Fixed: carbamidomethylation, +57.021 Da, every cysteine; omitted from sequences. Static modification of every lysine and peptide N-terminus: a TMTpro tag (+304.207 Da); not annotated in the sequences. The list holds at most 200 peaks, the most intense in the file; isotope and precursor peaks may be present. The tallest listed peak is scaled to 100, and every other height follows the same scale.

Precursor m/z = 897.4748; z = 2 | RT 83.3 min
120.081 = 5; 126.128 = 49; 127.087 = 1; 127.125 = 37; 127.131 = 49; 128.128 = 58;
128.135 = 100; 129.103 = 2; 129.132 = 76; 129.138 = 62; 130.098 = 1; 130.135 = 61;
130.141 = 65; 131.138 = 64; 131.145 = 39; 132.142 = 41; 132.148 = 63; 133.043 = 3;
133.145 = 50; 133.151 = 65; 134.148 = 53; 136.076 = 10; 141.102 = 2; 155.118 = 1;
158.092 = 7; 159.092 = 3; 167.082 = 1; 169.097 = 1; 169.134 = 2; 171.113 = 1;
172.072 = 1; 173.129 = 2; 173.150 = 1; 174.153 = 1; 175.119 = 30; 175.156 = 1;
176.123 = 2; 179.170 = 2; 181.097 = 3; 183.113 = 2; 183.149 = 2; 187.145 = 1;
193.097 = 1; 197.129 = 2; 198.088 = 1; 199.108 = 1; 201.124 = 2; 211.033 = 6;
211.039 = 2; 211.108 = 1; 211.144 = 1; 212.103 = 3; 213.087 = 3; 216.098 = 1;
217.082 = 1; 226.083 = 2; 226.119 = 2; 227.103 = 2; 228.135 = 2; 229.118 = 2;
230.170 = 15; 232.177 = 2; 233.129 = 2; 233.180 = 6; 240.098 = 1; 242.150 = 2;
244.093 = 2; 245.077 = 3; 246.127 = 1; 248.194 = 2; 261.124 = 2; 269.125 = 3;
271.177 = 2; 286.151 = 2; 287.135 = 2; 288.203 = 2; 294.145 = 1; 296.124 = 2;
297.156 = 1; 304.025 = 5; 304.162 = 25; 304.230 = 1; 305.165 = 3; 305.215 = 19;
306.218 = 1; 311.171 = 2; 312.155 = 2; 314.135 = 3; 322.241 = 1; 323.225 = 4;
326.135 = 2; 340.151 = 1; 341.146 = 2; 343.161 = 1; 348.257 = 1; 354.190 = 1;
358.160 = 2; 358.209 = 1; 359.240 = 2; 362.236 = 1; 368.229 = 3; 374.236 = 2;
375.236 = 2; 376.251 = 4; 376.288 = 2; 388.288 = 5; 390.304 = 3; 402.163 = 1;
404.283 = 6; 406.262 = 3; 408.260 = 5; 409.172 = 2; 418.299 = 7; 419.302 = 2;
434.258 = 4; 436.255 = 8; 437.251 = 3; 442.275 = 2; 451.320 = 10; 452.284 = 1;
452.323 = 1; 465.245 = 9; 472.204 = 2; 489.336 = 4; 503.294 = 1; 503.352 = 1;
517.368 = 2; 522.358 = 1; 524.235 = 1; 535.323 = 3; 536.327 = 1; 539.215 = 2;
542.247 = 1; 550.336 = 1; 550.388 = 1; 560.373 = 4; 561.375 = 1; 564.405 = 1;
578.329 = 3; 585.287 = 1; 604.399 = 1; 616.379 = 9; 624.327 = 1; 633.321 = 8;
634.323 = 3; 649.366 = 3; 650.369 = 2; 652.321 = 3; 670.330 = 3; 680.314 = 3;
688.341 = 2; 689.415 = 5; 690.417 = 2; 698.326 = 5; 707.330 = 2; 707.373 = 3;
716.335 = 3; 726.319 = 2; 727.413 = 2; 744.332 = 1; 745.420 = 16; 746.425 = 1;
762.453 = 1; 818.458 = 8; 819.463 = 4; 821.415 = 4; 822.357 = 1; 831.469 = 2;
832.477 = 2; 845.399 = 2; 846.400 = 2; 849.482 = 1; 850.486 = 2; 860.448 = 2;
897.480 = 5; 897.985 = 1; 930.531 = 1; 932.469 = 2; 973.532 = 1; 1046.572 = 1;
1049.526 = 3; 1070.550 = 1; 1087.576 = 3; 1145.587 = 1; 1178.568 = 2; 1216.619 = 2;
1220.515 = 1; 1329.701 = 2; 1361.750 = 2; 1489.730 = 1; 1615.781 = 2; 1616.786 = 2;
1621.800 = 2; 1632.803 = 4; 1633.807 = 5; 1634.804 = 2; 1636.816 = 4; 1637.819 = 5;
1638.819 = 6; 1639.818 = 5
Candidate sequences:
  CIENLDELQSLR, 0.99
PTMs: only the fixed ones | Elemental formula: C69[13C]7H129N19[15N]2O26S | Mass error: +2.0 ppm | Explained intensity: 73% | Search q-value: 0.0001 | Precursor neutral mass: 1792.935 Da | Order not shown by the fragments: none
Peak annotations: 175.119 y1, 288.203 y2, 375.236 y3, 503.294 y4, 616.379 y5, 745.420 y6, 860.448 y7, 973.532 y8, 1087.576 y9, 1216.619 y10, 1329.701 y11, 465.245 b1, 578.329 b2, 707.373 b3, 821.415 b4, 1049.526 b6, 1178.568 b7, 158.092 y1-NH3, 271.177 y2-NH3, 358.209 y3-NH3, 727.413 y6-H2O, 1070.550 y9-NH3, 1489.730 b10-NH3, 437.251 a1, 550.336 a2, 897.480 precursor++, 340.151 int LDE-H2O, 343.161 int NLD, 358.160 int LDE, 472.204 int ENLD, 133.043 imm C(cam), 305.215 tag ion, 126.128 reporter, 127.125 reporter, 127.131 reporter, 128.128 reporter, 128.135 reporter, 129.132 reporter, 129.138 reporter, 130.135 reporter, 130.141 reporter, 131.138 reporter, 131.145 reporter, 132.142 reporter, 132.148 reporter, 133.145 reporter, 133.151 reporter, 134.148 reporter, 176.123 y1 iso1, 306.218 tag ion iso1, 746.425 y6 iso1, 897.985 precursor++ iso1

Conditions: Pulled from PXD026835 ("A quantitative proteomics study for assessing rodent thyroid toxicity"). The origin of the sample is Rattus norvegicus. Conditions of this sample: strain: Wistar (RjHan:WI), male; material: liver; fraction: 2. Digest: trypsin. Instrument: Q Exactive HF, HCD.